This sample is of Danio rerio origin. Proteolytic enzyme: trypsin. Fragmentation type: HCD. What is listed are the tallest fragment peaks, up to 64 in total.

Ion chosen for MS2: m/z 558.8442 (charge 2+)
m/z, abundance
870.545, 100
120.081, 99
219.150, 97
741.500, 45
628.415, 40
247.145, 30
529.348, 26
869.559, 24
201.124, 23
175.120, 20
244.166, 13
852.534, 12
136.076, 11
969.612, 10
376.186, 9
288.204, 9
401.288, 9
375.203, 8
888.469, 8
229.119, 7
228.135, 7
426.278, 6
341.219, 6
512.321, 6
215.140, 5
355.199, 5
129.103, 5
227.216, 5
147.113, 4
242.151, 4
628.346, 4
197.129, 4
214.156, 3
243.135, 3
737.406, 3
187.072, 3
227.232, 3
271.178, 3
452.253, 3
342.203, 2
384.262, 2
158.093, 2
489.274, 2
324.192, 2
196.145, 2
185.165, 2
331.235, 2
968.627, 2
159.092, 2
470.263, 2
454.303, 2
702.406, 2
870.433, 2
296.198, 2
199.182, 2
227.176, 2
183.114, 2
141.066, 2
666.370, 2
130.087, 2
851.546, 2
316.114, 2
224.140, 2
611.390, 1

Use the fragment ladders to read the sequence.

With a charge of 2+, the precursor at m/z 558.8442 amounts to 1115.674 Da as a neutral molecule.

y ions read from the C-terminal end; the starting point is water plus a proton (19.018):
y1 175.120: +156.102 = R
y2 288.204: +113.084 = L/I
y3 401.288: +113.084 = L/I
y4 529.348: +128.060 = Q
y5 628.415: +99.067 = V
y6 741.500: +113.085 = L/I
y7 870.545: +129.045 = a mass that would fit E
y8 969.612: +99.067 = V
Delta mass, final y ion to intact peptide (MH+): 147.07 = F

Take a proton (1.007) as the start and read the b series from the N-terminus:
b2 247.145: +246.138 = possibly F + V
b3 376.186: +129.041 = a mass that would fit E
b4 489.274: +113.088 = L/I

What the steps support is FV[129.041 Da]LVQLLR; they leave the rest open. Leu and Ile weigh the same, so both are written L.

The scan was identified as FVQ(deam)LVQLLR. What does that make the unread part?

129.041 Da is Q(deam), whose residues add up to 129.043.
Calculated mass 1115.670 Da; observed 1115.674 Da.

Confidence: very strong
Matched peaks: 120.081: immonium F, 158.093: y(1)-NH3, 175.120: y(1), 199.182: internal LL-CO, 201.124: internal VQ(deam)-CO, 214.156: internal QL-CO, 215.140: internal Q(deam)L-CO, 219.150: a(2), 227.176: internal LL, 228.135: internal VQ, 229.119: internal VQ(deam), 242.151: internal QL, 243.135: internal Q(deam)L, 247.145: b(2), 271.178: y(2)-NH3, 288.204: y(2), 341.219: internal LVQ, 342.203: internal VQ(deam)L, 376.186: b(3), 384.262: y(3)-NH3, 401.288: y(3), 454.303: internal LVQL, 470.263: internal Q(deam)LVQ, 489.274: b(4), 512.321: y(4)-NH3, 529.348: y(4), 611.390: y(5)-NH3, 628.415: y(5), 741.500: y(6), 870.545: y(7), 969.612: y(8)